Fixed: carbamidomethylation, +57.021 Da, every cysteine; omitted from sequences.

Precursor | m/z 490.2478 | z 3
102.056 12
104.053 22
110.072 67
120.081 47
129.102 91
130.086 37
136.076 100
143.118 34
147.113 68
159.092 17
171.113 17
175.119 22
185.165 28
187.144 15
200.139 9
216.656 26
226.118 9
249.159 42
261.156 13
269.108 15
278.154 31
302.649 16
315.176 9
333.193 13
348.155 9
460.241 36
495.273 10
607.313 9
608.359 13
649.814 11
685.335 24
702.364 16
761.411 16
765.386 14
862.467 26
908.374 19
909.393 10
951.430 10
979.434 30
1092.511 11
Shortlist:
#1 VASRPGMYSELMK - 0.90
Modified residues: none
Formula: C63H105N17O19S2
Calculated monoisotopic mass: 1467.7214 Da
Mass error: +0.1 ppm
Explained intensity: 45%
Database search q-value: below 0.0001
Source protein: Lanc protein (EmuJ_001073250, A0A068YE30)
Observed mass: 1467.722 Da
Fragment assignments: imm Y (136.076) | y1-H2O+ (129.102) | y1+ (147.113) | y1-NH3+ (130.086) | a2+ (143.118) | y2+ (278.154) | y12++ (685.335) | imm M (104.053) | b2+ (171.113) | imm E (102.056) | y11++ (649.814) | y5+ (607.313) | ASR internal (315.176)

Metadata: Sample organism: Echinococcus multilocularis. The sample: material: metacestode vesicle tissue; method: nanoLC C18, Q Exactive, data-dependent label-free. Proteolysis was carried out with trypsin. Fragmentation was carried out by HCD.